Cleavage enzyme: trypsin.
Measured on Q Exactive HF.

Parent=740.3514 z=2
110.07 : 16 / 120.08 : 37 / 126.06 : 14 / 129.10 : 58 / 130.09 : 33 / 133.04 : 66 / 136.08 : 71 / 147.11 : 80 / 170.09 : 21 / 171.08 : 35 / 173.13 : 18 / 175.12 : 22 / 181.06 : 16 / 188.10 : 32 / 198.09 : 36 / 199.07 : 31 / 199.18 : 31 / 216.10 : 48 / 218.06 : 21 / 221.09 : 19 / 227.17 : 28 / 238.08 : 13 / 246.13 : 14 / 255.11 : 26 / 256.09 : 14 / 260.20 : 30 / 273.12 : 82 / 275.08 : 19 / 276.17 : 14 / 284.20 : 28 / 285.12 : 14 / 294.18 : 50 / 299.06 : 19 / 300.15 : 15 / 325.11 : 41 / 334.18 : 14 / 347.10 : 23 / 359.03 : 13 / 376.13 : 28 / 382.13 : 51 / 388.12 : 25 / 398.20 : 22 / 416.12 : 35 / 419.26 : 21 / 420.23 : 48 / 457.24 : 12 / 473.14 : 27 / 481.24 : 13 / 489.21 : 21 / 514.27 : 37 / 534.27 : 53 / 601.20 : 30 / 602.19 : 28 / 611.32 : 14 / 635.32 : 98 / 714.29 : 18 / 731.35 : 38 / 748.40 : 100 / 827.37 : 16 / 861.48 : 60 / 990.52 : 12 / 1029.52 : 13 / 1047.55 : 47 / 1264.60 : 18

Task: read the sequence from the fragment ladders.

With a charge of 2+, the precursor at m/z 740.3514 amounts to 1478.688 Da as a neutral molecule.

y ladder from the C-terminus, baseline water + proton = 19.018:
y1 147.11: +128.09 = K
y2 260.20: +113.09 = L/I
y3 420.23: +160.03 = C(+57.02)
y4 534.27: +114.04 = N
y5 635.32: +101.05 = T
y6 748.40: +113.08 = L/I
y7 861.48: +113.08 = L/I
y(n) 1047.55: +186.07 = a gap consistent with W, or A + D, or E + G
y(n) 1264.60: +217.05 = a gap consistent with C(+57.02) + G
From the final y ion to the full peptide (MH+): 215.10 = a gap consistent with N + T, or Q + S

From the N-terminus, the b series, with one proton (1.007) as its origin:
b2 216.10: +215.09 = a gap consistent with N + T, or Q + S
b3 273.12: +57.02 = G

Given the precursor mass, the b ion at 273.12 and the y ion at 1047.55 break bonds that are 160.03 apart: C(+57.02)

Result: [215.09]GC(cam)[186.07]LLTNC(cam)LK, incomplete where a mass is shown. L stands for leucine or isoleucine, which have the same mass.

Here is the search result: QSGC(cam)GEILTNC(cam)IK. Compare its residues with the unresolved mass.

Gap 215.09 -> QS (215.091)
Gap 186.07 -> GE (186.064)
The peptide's calculated mass is 1478.686 Da.

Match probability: 0.99
Annotated peaks: 129.10 [y1-18] | 130.09 [y1-17] | 133.04 [imm(C(cam))] | 147.11 [y1] | 188.10 [a2] | 198.09 [b2-18] | 199.07 [b2-17] | 199.18 [int. IL-28] | 216.10 [b2] | 218.06 [int. GC(cam)] | 227.17 [int. IL] | 255.11 [b3-18] | 256.09 [b3-17] | 260.20 [y2] | 273.12 [b3] | 275.08 [int. NC(cam)] | 300.15 [int. GEI] | 347.10 [int. C(cam)GE] | 376.13 [int. TNC(cam)] | 416.12 [b4-17] | 420.23 [y3] | 473.14 [b5-17] | 489.21 [int. LTNC(cam)] | 534.27 [y4] | 601.20 [b6-18] | 602.19 [b6-17] | 635.32 [y5] | 714.29 [b7-18] | 731.35 [precursor-18^2+] | 748.40 [y6] | 827.37 [b8-18] | 861.48 [y7] | 1047.55 [y9] | 1264.60 [y11]